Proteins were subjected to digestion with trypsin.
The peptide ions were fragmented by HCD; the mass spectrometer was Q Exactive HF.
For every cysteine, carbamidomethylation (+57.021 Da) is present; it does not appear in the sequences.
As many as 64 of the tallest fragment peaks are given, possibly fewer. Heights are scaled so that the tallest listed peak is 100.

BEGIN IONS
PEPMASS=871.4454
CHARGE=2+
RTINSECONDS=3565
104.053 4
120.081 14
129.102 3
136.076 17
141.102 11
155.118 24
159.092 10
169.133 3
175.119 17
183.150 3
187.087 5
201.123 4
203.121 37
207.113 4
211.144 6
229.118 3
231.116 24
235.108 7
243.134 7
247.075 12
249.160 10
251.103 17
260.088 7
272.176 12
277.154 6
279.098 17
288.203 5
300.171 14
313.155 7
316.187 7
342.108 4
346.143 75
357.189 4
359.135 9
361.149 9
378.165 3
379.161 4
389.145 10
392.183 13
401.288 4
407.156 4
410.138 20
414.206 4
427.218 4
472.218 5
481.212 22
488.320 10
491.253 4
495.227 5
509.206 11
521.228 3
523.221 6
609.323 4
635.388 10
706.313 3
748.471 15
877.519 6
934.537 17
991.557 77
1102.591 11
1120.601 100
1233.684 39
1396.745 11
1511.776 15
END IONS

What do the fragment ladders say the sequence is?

The precursor, m/z 871.4454 with charge state 2+, has neutral mass 1740.876 Da.

Reading the y ions from the C-terminus, with water plus a proton (19.018) as the start:
y1 175.119: +156.101 = R
y2 288.203: +113.084 = L/I
y3 401.288: +113.085 = L/I
y4 488.320: +87.032 = S
y5 635.388: +147.068 = F
y6 748.471: +113.083 = L/I
y7 877.519: +129.048 = E
y8 934.537: +57.018 = G
y9 991.557: +57.020 = G
y10 1120.601: +129.044 = E
y11 1233.684: +113.083 = L/I
y12 1396.745: +163.061 = Y
y13 1511.776: +115.031 = D
Difference between MH+ and the last y ion: 230.11 = a mass that would fit E + T, or M + V

Reading the b ions from the N-terminus, with a proton (1.007) as the start:
b2 231.116: +230.109 = a mass that would fit E + T, or M + V
b3 346.143: +115.027 = D
b4 509.206: +163.063 = Y

From these steps alone: {230.109}DYLEGGELFSLLR. Any L could be I.

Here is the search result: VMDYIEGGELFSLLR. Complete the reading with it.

230.109 Da is VM, whose residues add up to 230.109.
Its calculated mass is 1740.876 Da, and the precursor gives 1740.876.

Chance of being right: 0.99
Fragment matches:
* 104.053 = immonium M
* 120.081 = immonium F
* 136.076 = immonium Y
* 175.119 = y1+
* 201.123 = internal-SL
* 203.121 = a2+
* 207.113 = internal-FS-CO
* 231.116 = b2+
* 235.108 = internal-FS
* 243.134 = internal-IE
* 247.075 = internal-MD
* 249.160 = internal-YI-CO
* 251.103 = internal-DY-CO
* 277.154 = internal-YI
* 279.098 = internal-DY
* 288.203 = y2+
* 346.143 = b3+
* 392.183 = internal-DYI
* 401.288 = y3+
* 410.138 = internal-MDY
* 481.212 = a4+
* 488.320 = y4+
* 509.206 = b4+
* 521.228 = internal-DYIE
* 523.221 = internal-MDYI
* 635.388 = y5+
* 748.471 = y6+
* 877.519 = y7+
* 934.537 = y8+
* 991.557 = y9+
* 1102.591 = y10-H2O+
* 1120.601 = y10+
* 1233.684 = y11+
* 1396.745 = y12+
* 1511.776 = y13+